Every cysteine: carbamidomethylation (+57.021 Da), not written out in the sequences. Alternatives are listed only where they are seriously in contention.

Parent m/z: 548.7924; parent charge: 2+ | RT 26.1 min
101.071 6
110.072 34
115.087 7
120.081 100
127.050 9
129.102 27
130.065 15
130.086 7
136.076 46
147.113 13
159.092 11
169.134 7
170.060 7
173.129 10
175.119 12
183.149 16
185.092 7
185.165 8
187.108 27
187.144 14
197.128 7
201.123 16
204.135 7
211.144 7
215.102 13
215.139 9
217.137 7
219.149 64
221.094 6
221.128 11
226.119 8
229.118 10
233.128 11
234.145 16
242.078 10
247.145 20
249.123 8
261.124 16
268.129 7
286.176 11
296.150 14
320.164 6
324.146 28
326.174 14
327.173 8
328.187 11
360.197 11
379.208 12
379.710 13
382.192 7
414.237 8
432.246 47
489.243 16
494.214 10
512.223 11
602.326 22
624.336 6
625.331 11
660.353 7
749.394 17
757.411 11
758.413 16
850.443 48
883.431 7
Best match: FVTFIEQGR
Match probability: 0.99
Alternative assignments: none in contention
Molecular formula: C51H77N13O14; Theoretical neutral mass: 1095.5713 Da; Precursor error: -1.0 ppm; Intensity explained: 31%; Backbone bonds with an ion: 6 of 8; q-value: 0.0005; From protein: Protein transport protein SEC24 (SEC24, P40482); Residues: 241-249; Neutral mass: 1095.570 Da; Specificity: one end was not made by the enzyme; Residues whose order the peaks leave open: F1-V2, Q7-G8
Interpreted peaks: 101.071: imm Q, 120.081: imm F, 175.119: y(1), 219.149: a(2), 247.145: b(2), 360.197: y(3), 489.243: y(4), 602.326: y(5), 749.394: y(6), 850.443: y(7)

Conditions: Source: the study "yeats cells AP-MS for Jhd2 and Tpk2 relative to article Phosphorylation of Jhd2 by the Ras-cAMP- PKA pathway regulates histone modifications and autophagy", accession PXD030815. The biological source of the sample is Saccharomyces cerevisiae. The study asks how glucose availability, via the Ras-cAMP-PKA pathway, regulates histone H3K4 trimethylation through phosphorylation of the demethylase Jhd2 by the PKA subunit Tpk2. Affinity purification-mass spectrometry of tagged Jhd2 and Tpk2 from yeast was used to find interacting proteins and to map Jhd2 phosphorylation sites (S321, S340). Sample details: material: affinity-purified protein complexes from cell lysate; medium: YPD rich medium; time: grown to OD600 1.0; extract: anti-FLAG or IgG bead affinity purification, on-bead trypsin digest. Enzyme used for proteolysis: trypsin. Fragment spectra were generated by HCD and measured on Q Exactive HF.